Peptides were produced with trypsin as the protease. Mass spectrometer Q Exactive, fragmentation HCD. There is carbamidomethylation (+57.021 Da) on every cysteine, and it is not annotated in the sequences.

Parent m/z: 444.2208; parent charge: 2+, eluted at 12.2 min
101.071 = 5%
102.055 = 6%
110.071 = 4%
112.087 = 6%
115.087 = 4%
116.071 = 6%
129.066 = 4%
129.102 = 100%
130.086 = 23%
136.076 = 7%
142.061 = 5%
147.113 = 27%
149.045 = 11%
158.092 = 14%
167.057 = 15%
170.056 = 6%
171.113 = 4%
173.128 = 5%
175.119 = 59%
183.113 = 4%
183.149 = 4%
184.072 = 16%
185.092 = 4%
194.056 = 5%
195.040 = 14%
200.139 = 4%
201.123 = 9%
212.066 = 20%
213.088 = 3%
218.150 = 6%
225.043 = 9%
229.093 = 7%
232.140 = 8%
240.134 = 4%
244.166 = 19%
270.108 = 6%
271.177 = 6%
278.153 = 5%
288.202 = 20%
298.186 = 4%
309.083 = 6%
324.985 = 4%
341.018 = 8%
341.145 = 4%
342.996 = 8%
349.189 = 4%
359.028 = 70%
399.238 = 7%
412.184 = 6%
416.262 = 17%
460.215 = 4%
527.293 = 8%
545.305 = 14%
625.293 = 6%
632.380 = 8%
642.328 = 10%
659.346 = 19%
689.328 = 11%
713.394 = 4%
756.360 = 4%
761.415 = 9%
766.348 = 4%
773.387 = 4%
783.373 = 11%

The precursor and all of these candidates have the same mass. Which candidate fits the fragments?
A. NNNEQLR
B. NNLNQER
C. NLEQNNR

The answer is NNNEQLR, option A. Ion types: b and y; matched: 7 for A, 4 for B and 2 for C.

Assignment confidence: 0.99
Matched peaks:
175.119,y1
288.202,y2
416.262,y3
545.305,y4
659.346,y5
773.387,y6
229.093,b2
158.092,y1-NH3
271.177,y2-NH3
399.238,y3-NH3
527.293,y4-H2O
756.360,y6-NH3
212.066,b2-NH3
101.071,immonium Q
102.055,immonium E
112.087,immonium R-NH3